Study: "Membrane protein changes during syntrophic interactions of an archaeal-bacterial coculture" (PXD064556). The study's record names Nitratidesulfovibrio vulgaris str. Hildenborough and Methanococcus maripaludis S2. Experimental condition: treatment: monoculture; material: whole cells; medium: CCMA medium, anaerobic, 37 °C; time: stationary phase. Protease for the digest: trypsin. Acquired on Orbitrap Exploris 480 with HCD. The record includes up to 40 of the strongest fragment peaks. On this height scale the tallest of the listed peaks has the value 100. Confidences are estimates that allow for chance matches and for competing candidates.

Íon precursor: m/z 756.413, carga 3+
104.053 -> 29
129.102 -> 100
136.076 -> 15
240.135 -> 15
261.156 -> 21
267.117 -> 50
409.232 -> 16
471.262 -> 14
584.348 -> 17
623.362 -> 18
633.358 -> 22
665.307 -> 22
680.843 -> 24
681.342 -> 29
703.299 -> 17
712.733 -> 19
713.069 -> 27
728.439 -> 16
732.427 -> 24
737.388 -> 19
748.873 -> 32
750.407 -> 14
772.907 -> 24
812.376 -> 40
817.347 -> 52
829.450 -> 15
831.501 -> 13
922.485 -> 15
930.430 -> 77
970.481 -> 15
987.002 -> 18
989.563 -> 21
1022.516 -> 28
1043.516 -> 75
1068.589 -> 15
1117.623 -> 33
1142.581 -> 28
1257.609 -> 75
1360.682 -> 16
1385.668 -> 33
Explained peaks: y2 (261.156), y6 (633.358), y7 (732.427), y8 (831.501), y10 (989.563), y12 (1117.623), y13^2 (623.362), y21^2 (1068.589), y21^3 (712.733), b6 (665.307), b7 (812.376), b9 (1022.516), y1-H2O (129.102), precursor-H2O^3 (750.407), immonium M (104.053), y21^3 13C (713.069)
Sequence: MPLDHAFPIKGAGTVVTGTINK
Match probability: 90%
Other possibilities: none found
Modified residues: none
Bonds covered: 10 of 21
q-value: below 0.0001
From protein: Selenocysteine-specific elongation factor (selB, Q6LXL4)
Position in protein: 188-209
Residues whose order the peaks leave open: P2-A6, P8-I9, G11-A12, G13-T14, T17-I20, N21-K22